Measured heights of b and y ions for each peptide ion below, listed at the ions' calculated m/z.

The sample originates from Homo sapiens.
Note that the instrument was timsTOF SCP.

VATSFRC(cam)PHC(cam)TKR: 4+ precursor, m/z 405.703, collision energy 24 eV
```text
351.179 : 100 "y5^2"
701.351 : 72 "y5"
564.292 : 70 "y4"
725.346 : 64 "y11^2"
798.404 : 60 "y6"
```

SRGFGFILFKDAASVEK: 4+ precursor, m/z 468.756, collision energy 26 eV
```text
462.256 : 100 "y4"
505.252 : 95 "b5"
301.162 : 89 "b3"
497.764 : 89 "y9^2"
670.362 : 84 "b12^2"
533.293 : 55 "y5"
652.320 : 48 "b6"
994.520 : 35 "y9"
```

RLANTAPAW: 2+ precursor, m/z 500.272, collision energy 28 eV
```text
627.357 : 100 "b6"
556.320 : 65 "b5"
373.187 : 56 "y3"
795.447 : 44 "b8"
444.224 : 35 "y4"
455.272 : 34 "b4"
205.097 : 33 "y1"
545.272 : 31 "y5"
270.192 : 27 "b2"
724.410 : 22 "b7"
276.134 : 21 "y2"
```

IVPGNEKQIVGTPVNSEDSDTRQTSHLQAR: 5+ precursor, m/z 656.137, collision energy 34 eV
```text
599.326 : 100 "y10^2"
922.928 : 60 "y16^2"
1020.988 : 57 "y18^2"
812.437 : 55 "y7"
487.299 : 53 "y4"
624.358 : 53 "y5"
610.320 : 48 "b6"
656.839 : 48 "y11^2"
822.390 : 48 "y14^2"
972.462 : 47 "y17^2"
757.869 : 46 "y13^2"
866.473 : 44 "b8"
481.277 : 43 "b5"
374.215 : 40 "y3"
700.355 : 40 "y12^2"
1197.645 : 34 "y10"
711.390 : 32 "y6"
865.906 : 16 "y15^2"
```

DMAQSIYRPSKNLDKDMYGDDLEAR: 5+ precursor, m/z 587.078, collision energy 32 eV
```text
488.283 : 100 "y4"
775.358 : 87 "y7"
603.310 : 72 "y5"
247.075 : 69 "b2"
246.156 : 56 "y2"
375.199 : 45 "y3"
535.235 : 45 "y9^2"
718.337 : 40 "y6"
656.796 : 39 "y11^2"
1069.462 : 36 "y9"
302.158 : 29 "y5^2"
938.421 : 24 "y8"
318.112 : 22 "b3"
1312.584 : 9 "y11"
533.202 : 8 "b5"
```

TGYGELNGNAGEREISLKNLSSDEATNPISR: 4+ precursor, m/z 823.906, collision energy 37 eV
```text
824.882 : 100 "b16^2"
586.331 : 93 "y5"
621.288 : 67 "b6"
262.151 : 63 "y2"
472.288 : 63 "y4"
379.161 : 60 "b4"
687.378 : 51 "y6"
758.416 : 49 "y7"
322.140 : 48 "b3"
508.204 : 48 "b5"
375.235 : 45 "y3"
444.233 : 43 "y8^2"
1002.485 : 43 "y9"
887.458 : 25 "y8"
1089.517 : 25 "y10"
1176.549 : 25 "y11"
792.352 : 10 "b8"
```

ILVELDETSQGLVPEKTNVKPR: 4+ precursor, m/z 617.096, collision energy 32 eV
```text
534.812 : 100 "y9^2"
949.503 : 75 "y17^2"
421.764 : 74 "y7^2"
357.716 : 55 "y6^2"
714.426 : 47 "y6"
326.244 : 46 "b3"
669.399 : 41 "y12^2"
640.888 : 39 "y11^2"
486.285 : 38 "y8^2"
971.563 : 37 "y8"
227.175 : 37 "b2"
1068.616 : 37 "y9"
584.346 : 35 "y10^2"
1006.045 : 31 "y18^2"
400.267 : 30 "y3"
733.428 : 29 "y13^2"
827.468 : 29 "y15^2"
568.370 : 28 "b5"
891.989 : 26 "y16^2"
812.440 : 25 "b7"
272.172 : 24 "y2"
842.521 : 18 "y7"
876.475 : 18 "b16^2"
1000.520 : 18 "b9"
499.335 : 17 "y4"
455.286 : 17 "b4"
613.378 : 16 "y5"
776.944 : 16 "y14^2"
683.397 : 12 "b6"
913.488 : 12 "b8"
1185.600 : 5 "b11"
```